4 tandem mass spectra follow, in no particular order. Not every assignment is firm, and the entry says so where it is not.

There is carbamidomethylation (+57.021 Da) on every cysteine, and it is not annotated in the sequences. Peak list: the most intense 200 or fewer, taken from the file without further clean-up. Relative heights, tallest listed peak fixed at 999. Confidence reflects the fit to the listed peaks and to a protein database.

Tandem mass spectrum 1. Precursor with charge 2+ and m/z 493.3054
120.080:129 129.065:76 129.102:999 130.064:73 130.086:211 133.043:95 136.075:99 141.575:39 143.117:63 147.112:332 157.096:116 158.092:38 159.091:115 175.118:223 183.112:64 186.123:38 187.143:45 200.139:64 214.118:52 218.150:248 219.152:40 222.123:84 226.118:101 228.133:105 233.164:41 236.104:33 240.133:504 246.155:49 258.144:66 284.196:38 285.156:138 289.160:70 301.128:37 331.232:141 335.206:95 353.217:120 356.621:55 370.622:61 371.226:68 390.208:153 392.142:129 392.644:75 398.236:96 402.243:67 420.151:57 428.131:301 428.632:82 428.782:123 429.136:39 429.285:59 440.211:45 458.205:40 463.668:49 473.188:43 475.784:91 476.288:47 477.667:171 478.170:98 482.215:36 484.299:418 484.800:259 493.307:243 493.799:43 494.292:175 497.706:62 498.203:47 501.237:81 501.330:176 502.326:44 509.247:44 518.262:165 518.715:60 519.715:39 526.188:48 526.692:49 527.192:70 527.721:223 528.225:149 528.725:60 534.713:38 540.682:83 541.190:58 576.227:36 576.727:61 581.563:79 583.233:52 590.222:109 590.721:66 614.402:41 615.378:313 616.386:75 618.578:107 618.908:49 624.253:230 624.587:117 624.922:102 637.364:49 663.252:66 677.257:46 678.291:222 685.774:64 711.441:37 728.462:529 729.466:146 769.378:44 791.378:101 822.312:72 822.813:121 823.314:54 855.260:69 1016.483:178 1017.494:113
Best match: EKLNGLLAK
Posterior probability: 0.95
Peak assignments:
129.102  y_1-H2O
130.086  y_1-NH3
147.112  y_1
200.139  y_2-H2O
218.150  y_2
219.152  y_2 isotope
240.133  b_2-H2O
258.144  b_2
284.196  internal GLL
285.156  internal LNG
331.232  y_3
353.217  b_3-H2O
371.226  b_3
398.236  internal LNGL
428.782  y_8 2+
429.285  y_8 2+ isotope
484.299  precursor-H2O 2+
484.800  precursor-H2O 2+ isotope
615.378  y_6
616.386  y_6 isotope
637.364  b_6-H2O
711.441  y_7-NH3
728.462  y_7
729.466  y_7 isotope

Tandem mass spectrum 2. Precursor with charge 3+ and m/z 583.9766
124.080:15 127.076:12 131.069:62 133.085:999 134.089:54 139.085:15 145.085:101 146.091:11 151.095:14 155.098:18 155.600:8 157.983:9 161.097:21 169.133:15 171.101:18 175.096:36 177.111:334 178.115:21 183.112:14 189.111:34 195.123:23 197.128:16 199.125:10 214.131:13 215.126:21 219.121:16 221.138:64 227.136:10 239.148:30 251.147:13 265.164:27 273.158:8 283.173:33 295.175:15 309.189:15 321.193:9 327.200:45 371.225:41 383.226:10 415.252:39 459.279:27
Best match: not identified

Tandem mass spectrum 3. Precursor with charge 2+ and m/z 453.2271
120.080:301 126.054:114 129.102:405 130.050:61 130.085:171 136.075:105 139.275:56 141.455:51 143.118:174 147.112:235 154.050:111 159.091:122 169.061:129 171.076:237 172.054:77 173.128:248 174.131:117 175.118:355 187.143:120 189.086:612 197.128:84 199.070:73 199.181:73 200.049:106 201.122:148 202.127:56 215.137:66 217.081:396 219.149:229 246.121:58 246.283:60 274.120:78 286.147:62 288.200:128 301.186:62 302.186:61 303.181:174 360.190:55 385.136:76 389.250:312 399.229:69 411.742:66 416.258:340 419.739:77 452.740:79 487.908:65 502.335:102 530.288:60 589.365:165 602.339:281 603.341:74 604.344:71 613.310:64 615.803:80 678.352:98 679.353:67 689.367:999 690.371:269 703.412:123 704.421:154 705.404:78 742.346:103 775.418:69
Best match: SESWIQR
Posterior probability: 0.85
Other candidates: something else 0.15
Peak assignments:
159.091  immonium W
175.118  y_1
189.086  a_2
199.070  b_2-H2O
217.081  b_2
286.147  y_2-NH3
303.181  y_2
399.229  y_3-NH3
416.258  y_3
602.339  y_4
603.341  y_4 isotope
689.367  y_5
690.371  y_5 isotope

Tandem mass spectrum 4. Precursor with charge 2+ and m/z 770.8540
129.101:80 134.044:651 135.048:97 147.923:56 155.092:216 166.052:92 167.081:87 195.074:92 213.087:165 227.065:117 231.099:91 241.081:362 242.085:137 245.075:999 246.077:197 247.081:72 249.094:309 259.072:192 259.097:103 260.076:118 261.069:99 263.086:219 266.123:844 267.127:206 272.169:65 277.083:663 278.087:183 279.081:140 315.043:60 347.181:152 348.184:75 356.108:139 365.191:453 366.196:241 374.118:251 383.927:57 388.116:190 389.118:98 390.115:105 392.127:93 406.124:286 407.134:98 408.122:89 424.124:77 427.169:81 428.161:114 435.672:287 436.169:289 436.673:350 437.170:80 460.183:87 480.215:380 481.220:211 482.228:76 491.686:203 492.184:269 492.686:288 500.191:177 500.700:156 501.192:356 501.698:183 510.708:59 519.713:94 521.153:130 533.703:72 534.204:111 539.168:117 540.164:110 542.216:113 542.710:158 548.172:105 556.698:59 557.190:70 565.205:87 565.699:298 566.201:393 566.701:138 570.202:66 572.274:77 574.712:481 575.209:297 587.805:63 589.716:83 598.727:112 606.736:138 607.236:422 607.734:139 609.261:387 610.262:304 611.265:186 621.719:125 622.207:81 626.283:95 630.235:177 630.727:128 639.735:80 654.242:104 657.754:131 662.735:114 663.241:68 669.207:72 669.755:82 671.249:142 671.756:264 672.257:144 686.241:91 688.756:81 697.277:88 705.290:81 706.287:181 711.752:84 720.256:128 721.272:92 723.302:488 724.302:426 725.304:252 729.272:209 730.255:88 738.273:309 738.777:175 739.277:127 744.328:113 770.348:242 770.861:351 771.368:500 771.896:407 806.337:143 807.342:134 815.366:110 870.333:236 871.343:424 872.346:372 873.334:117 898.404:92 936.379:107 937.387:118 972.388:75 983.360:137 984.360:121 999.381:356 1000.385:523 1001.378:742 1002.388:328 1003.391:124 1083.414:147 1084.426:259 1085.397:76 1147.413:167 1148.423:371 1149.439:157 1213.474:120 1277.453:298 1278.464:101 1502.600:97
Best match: unknown

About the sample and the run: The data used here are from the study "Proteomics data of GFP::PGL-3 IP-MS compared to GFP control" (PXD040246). This sample is of Caenorhabditis elegans origin. Sample details: material: embryos; treatment: heat stress (26 °C); extract: GFP-Trap immunoprecipitation. Enzyme: trypsin. Measured on Orbitrap Exploris 480 (HCD).